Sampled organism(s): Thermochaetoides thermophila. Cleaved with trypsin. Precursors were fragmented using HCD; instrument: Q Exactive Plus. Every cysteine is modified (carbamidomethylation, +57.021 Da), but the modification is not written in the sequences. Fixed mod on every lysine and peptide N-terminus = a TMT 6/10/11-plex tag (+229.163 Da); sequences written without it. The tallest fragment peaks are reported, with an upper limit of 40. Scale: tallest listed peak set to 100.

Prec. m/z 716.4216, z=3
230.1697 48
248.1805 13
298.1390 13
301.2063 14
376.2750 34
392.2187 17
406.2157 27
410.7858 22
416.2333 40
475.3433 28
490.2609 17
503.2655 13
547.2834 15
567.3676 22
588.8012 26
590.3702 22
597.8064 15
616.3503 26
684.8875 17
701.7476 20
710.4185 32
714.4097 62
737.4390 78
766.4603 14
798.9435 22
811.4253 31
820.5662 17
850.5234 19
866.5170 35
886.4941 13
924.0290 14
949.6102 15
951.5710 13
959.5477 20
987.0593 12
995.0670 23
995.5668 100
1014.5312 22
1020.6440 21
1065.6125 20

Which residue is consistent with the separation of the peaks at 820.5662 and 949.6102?
The observed gap, 129.0440, agrees with the residue mass of glutamate (E), 129.0426.

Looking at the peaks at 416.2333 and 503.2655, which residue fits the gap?
The observed gap, 87.0322, agrees with the residue mass of serine (S), 87.0320.

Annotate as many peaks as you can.
* 230.1697 = intact tag
* 416.2333 = b2
* 866.5170 = y12++
* 376.2750 = y1
* 710.4185 = precursor-H2O+++
* 616.3503 = b4
* 567.3676 = y6++
* 1014.5312 = b8
* 410.7858 = y3++
* 1020.6440 = y5
* 820.5662 = y3
* 949.6102 = y4
* 301.2063 = b1
* 766.4603 = y10++
* 924.0290 = y13++
* 298.1390 = internal-PAE
* 886.4941 = b13++
* 503.2655 = b3

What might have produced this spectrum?
#1 ADSLTPAELAESKK, 0.99

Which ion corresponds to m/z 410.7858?
The identity of the m/z 410.7858 peak is y3++: the last 3 residues (SKK), charge 2+.

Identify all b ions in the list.
b1, b2, b3, b4, b8 and b13.

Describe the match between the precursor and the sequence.
With a calculated m/z of 716.4224, the error comes to -1.1 ppm.